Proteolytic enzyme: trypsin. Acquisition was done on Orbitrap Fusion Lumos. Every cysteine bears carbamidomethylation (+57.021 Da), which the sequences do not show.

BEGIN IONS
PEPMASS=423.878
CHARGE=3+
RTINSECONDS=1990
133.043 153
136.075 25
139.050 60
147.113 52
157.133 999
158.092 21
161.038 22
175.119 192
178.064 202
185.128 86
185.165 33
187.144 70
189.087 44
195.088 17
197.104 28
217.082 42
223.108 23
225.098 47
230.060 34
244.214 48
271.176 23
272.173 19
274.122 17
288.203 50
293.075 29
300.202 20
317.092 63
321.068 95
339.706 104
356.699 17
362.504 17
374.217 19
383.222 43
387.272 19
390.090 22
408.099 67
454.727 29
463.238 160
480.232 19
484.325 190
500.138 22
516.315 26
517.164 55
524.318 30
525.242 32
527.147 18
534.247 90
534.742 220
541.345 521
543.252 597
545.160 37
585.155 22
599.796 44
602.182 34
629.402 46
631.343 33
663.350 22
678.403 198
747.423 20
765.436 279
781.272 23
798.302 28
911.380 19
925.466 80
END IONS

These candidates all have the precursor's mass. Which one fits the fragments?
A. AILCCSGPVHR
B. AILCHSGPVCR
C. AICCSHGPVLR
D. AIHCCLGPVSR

C, that is, AICCSHGPVLR. b and y ions matched to peaks: 4 for A, 4 for B, 15 for C and 4 for D.

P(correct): 0.99
Peak labels: {"immonium C(cam)": 133.043, "a2": 157.133, "y1-17": 158.092, "y1": 175.119, "b2": 185.128, "internal HG": 195.088, "internal SH-28": 197.104, "internal SH": 225.098, "y5^2": 271.176, "internal IC": 274.122, "y2": 288.203, "internal CC-28": 293.075, "internal CC": 321.068, "y6^2": 339.706, "y9^3": 362.504, "y7-18^2": 374.217, "y7^2": 383.222, "y3": 387.272, "internal CCS-18": 390.090, "internal CCS": 408.099, "y8-17^2": 454.727, "y8^2": 463.238, "y4": 484.325, "y5-17": 524.318, "y9-18^2": 534.247, "y9-17^2": 534.742, "y5": 541.345, "y9^2": 543.252, "internal CCSH": 545.160, "y10^2": 599.796, "y6": 678.403, "y7-18": 747.423, "y7": 765.436, "y8": 925.466}